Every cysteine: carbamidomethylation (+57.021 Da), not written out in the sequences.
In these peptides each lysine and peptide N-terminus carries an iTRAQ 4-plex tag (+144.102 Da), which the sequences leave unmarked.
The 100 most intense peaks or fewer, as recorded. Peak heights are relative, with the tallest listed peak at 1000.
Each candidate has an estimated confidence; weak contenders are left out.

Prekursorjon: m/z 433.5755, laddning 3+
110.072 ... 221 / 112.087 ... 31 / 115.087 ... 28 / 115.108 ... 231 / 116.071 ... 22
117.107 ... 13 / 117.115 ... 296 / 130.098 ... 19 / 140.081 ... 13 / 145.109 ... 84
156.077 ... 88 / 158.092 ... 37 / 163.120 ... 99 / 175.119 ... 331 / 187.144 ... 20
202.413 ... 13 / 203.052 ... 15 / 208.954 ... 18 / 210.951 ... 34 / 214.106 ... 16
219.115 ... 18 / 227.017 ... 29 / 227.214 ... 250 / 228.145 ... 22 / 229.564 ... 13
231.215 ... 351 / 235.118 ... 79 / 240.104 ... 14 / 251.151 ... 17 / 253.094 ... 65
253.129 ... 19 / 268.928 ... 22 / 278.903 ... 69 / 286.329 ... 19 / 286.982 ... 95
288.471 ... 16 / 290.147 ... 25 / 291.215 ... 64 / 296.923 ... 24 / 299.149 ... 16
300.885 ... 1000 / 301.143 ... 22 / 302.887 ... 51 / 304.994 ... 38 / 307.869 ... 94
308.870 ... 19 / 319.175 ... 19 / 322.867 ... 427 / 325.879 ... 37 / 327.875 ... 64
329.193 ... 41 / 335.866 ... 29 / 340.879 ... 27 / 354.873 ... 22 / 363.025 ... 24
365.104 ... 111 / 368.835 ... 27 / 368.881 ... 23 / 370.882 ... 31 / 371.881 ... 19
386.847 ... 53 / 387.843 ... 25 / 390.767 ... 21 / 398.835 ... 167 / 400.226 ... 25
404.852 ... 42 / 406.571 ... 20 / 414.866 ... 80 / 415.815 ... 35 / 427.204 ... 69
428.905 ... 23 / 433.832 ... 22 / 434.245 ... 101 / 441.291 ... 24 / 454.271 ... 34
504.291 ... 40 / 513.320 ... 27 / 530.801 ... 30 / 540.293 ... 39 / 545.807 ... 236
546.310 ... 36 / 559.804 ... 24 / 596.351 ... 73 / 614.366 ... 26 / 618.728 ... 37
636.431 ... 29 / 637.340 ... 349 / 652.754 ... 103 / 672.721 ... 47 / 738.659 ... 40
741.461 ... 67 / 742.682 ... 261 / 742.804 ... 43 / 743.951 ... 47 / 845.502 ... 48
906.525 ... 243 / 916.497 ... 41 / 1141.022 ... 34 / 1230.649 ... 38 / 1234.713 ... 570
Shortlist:
- M(ox)TIRPLHDR [99%]
PTMs: oxidation on M1
Molecular formula: C52[13C]3H95N18[15N]O15S
Calculated mass: 1297.7047 Da
Matched intensity: 25%
Bond coverage: 7 of 8
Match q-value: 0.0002
Neutral mass: 1297.705 Da
Stretches of unproven order: I3-R4
Marked peaks: 175.119 = y1+, 290.147 = y2+, 427.204 = y3+, 214.106 = y3++, 540.293 = y4+, 637.340 = y5+, 319.175 = y5++, 906.525 = y7+, 504.291 = y8++, 158.092 = y1-NH3+, 329.193 = b2-CH4SO+, 110.072 = H immonium, 112.087 = R-NH3 immonium, 145.109 = cleaved tag, 115.108 = reporter, 117.107 = reporter, 117.115 = reporter

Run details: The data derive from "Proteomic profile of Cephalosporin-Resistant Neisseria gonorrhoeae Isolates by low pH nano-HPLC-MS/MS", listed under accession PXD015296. Species: Neisseria gonorrhoeae. The sample: material: cells; medium: GC agar; time: 20 h growth; extract: whole-cell lysate, tryptic peptides; itraq channels: reference strain ATCC 49226 (114) and three cephalosporin-resistant clinical isolates (115, 116, 117). The digest was prepared with trypsin. Mass spectrometer: Q Exactive.